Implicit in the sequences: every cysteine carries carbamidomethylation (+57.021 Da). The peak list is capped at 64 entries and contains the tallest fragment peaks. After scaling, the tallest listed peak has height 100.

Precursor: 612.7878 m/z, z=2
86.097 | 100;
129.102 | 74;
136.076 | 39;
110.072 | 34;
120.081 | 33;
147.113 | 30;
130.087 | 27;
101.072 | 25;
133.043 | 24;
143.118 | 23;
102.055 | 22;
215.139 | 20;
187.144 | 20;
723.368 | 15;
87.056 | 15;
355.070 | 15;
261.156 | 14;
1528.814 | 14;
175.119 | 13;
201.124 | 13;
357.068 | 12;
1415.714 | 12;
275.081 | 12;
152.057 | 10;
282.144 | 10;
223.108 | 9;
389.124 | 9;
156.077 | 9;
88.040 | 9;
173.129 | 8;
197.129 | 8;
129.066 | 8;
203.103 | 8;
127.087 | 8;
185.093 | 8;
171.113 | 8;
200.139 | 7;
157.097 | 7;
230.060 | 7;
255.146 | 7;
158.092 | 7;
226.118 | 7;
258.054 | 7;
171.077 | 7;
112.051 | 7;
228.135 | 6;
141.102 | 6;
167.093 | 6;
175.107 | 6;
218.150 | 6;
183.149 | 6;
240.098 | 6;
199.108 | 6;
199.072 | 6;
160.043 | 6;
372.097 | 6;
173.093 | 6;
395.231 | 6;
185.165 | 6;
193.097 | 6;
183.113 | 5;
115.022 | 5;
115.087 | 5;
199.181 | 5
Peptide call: CNNLGYEINK
Confidence: 0.99
Mods: only the fixed ones; Formula: C51H81N15O18S; Calculated mass: 1223.5605 Da; Mass error: +0.5 ppm; Share of listed intensity explained: 44%; Bonds covered: 5 of 9; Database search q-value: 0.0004; Protein: Lipoprotein lipase (Lpl, P11152); Protein positions: 310-319; Taxon: Mus musculus; Measured neutral mass: 1223.561 Da; Stretches of unproven order: C1-N2, G5-I8
Fragment ions:
86.097 | 100 Imm-L/I;
129.102 | 74 y1-H2O;
136.076 | 39 Imm-Y;
110.072 | 34 unassigned;
120.081 | 33 unassigned;
147.113 | 30 y1;
130.087 | 27 y1-NH3;
101.072 | 25 unassigned;
133.043 | 24 a1;
143.118 | 23 unassigned;
102.055 | 22 Imm-E;
215.139 | 20 unassigned;
187.144 | 20 unassigned;
723.368 | 15 y6;
87.056 | 15 Imm-N;
355.070 | 15 unassigned;
261.156 | 14 y2;
1528.814 | 14 unassigned;
175.119 | 13 unassigned;
201.124 | 13 unassigned;
357.068 | 12 unassigned;
1415.714 | 12 unassigned;
275.081 | 12 b2;
152.057 | 10 unassigned;
282.144 | 10 unassigned;
223.108 | 9 unassigned;
389.124 | 9 b3;
156.077 | 9 unassigned;
88.040 | 9 unassigned;
173.129 | 8 unassigned;
197.129 | 8 unassigned;
129.066 | 8 unassigned;
203.103 | 8 unassigned;
127.087 | 8 unassigned;
185.093 | 8 unassigned;
171.113 | 8 unassigned;
200.139 | 7 unassigned;
157.097 | 7 unassigned;
230.060 | 7 unassigned;
255.146 | 7 unassigned;
158.092 | 7 unassigned;
226.118 | 7 unassigned;
258.054 | 7 b2-NH3;
171.077 | 7 unassigned;
112.051 | 7 unassigned;
228.135 | 6 unassigned;
141.102 | 6 unassigned;
167.093 | 6 unassigned;
175.107 | 6 unassigned;
218.150 | 6 unassigned;
183.149 | 6 unassigned;
240.098 | 6 unassigned;
199.108 | 6 unassigned;
199.072 | 6 unassigned;
160.043 | 6 unassigned;
372.097 | 6 b3-NH3;
173.093 | 6 unassigned;
395.231 | 6 unassigned;
185.165 | 6 unassigned;
193.097 | 6 unassigned;
183.113 | 5 unassigned;
115.022 | 5 unassigned;
115.087 | 5 unassigned;
199.181 | 5 unassigned

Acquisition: The sample was sourced from Mus musculus. The study asks how deficiency of insulin-degrading enzyme (IDE) affects protein homeostasis and the unfolded protein response in pancreatic beta cells. Islets from three IDE knockout and three wild-type non-obese diabetic (NOD) mice were compared by label-free proteomics, each sample injected three times. Experimental condition: strain: NOD; material: pancreatic islets. Digestion was done with trypsin. Spectrometer: timsTOF. Peaks come from MaxQuant's processed lists, in which most multiply charged fragments are given as 1+.